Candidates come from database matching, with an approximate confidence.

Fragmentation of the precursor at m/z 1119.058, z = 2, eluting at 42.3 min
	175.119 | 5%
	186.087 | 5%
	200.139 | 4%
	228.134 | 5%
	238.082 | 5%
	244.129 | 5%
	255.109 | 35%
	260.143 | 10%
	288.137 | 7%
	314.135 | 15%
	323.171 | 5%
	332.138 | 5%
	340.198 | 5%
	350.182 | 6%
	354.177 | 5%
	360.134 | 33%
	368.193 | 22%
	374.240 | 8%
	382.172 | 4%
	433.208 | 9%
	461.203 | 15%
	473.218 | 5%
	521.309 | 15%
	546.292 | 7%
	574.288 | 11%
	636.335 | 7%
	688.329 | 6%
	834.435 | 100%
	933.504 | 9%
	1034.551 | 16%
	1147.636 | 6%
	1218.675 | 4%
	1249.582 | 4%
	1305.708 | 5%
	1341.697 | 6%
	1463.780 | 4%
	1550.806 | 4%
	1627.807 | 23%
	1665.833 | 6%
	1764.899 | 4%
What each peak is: y3 +LNK 374.240, y4 +F 521.309, y5 +D 636.335, y7 +PT 834.435, y8 +V 933.504, y9 +T 1034.551, y10 +I 1147.636, y11 +A 1218.675, y12 +S 1305.708, y14 +GT 1463.780, y15 +S 1550.806, y16 +D 1665.833, y17 +V 1764.899, b2 +AN 186.087, b3 +C[Propionamide] 360.134, b4 +I 473.218, y2-NH3 244.129, a3 332.138, int(LN-CO) 200.139, int(LN) 228.134, int(C[Propionamide]I-CO) 260.143, int(C[Propionamide]I) 288.137, int(PTD) 314.135, int(PTDF) 461.203, int(PTDFL) 574.288, int(PTDFLN) 688.329
Interpretation: ANC[Propionamide]IVDSGTSAITVPTDFLNK
Certainty: high
Modified residues: propionamide on C3
Chemical formula: C96H157N25O34S
Calculated mass: 2236.1045 Da
Explained intensity: 69%
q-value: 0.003
Protein: Plasmepsin II (PMII, Q8I6V3)
Measured neutral mass: 2236.101 Da

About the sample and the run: The sample derives from Plasmodium falciparum 3D7. Recorded for this sample: strain: 3D7; genotype: PfMed31 HA-tagged; treatment: bait: PfMed31-HA. The protease used was trypsin. Source instrument: Q Exactive.